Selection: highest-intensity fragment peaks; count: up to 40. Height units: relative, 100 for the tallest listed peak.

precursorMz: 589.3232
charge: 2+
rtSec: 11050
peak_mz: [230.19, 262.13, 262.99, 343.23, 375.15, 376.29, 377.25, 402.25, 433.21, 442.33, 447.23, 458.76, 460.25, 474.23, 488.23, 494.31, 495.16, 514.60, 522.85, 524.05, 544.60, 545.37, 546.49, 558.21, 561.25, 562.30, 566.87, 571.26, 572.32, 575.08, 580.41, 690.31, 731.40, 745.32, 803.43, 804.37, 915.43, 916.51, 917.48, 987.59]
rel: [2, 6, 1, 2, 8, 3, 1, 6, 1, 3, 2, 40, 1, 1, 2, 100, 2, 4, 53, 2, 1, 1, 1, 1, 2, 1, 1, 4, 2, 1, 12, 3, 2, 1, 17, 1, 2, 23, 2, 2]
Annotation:
mz,ion
262.13,y3
375.15,y4
690.31,b4
803.43,b5
916.51,b6
987.59,b7
580.41,precursor-H2O²⁺
376.29,y4 M+1
804.37,b5 M+1
917.48,b6 M+1
Candidate: (tmt)-GFQQILAGD, 99%
Mods: a TMT 6/10/11-plex tag on the N-terminus | Elemental formula: C50[13C]4H85N12[15N]O16 | Theoretical neutral mass: 1176.6342 Da | Precursor error: -2.0 ppm | Explained intensity: 24% | Backbone bonds with an ion: 4 of 8 | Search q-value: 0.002 | Termini: one end was not made by the enzyme

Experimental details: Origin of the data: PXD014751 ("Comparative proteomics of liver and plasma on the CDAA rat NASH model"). The sample derives from Rattus norvegicus. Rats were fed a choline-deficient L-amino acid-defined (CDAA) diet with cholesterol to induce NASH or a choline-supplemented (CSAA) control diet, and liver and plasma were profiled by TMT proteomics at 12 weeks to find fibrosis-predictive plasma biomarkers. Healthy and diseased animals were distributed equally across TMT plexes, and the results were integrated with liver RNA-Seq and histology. Recorded for this sample: strain: Han Wistar (RjHan:WI); time: 12 weeks on diet; diet: CDAA and CSAA animals mixed in one TMT plex. Protease for the digest: trypsin. The measurements used Orbitrap Fusion Lumos as the mass spectrometer and CID for fragmentation. Fragment masses are of low resolution, good to about 0.5 m/z.